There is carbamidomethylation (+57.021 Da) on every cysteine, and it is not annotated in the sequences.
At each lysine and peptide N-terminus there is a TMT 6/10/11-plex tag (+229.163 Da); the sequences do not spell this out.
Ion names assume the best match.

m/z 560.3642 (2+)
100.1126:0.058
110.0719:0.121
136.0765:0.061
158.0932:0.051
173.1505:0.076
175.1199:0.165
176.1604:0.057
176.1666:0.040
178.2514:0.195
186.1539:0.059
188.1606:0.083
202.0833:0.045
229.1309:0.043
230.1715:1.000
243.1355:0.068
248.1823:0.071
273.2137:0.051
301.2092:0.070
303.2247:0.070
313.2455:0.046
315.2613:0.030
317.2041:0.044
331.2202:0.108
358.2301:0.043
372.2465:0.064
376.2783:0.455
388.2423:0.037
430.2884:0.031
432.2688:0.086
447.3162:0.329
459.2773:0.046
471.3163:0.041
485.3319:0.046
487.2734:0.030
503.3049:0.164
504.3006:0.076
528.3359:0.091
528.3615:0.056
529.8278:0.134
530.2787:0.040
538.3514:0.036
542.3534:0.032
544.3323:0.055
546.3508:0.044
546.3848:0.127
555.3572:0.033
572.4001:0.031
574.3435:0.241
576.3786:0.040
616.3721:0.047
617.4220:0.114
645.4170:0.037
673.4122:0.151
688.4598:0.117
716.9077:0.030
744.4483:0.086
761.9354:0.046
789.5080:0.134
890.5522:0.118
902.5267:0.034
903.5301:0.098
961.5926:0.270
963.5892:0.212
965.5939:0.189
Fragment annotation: {"whole tag": 230.1715, "a1": 303.2247, "b1": 331.2202, "y1": 376.2783, "y2-NH3": 430.2884, "b2": 432.2688, "y2": 447.3162, "b3": 503.3049, "a4": 546.3508, "y3": 546.3848, "b4": 574.3435, "y4": 617.4220, "a5": 645.4170, "b5": 673.4122, "y5": 688.4598, "b6": 744.4483, "y6": 789.5080}
Sequence: TTAAVAK
Chance of being right: 99%
Calculated mass: 1118.7065 Da | Mass error: +6.6 ppm | Cleavages seen: 6 of 6 | Protein's organism: Desulfitobacterium hafniense | Observed mass: 1118.714 Da | Peptide ends: one end was not made by the enzyme | Order not shown by the fragments: none

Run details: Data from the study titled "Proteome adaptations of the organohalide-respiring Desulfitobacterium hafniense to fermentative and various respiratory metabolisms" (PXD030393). The sample was obtained from Desulfitobacterium hafniense DCB-2. Conditions of this sample: strain: DCB-2; material: cells; extract: OFF-Gel peptide fraction; fraction: 12. The protein sample was treated with trypsin for digestion. Acquisition: HCD on Orbitrap Fusion Lumos.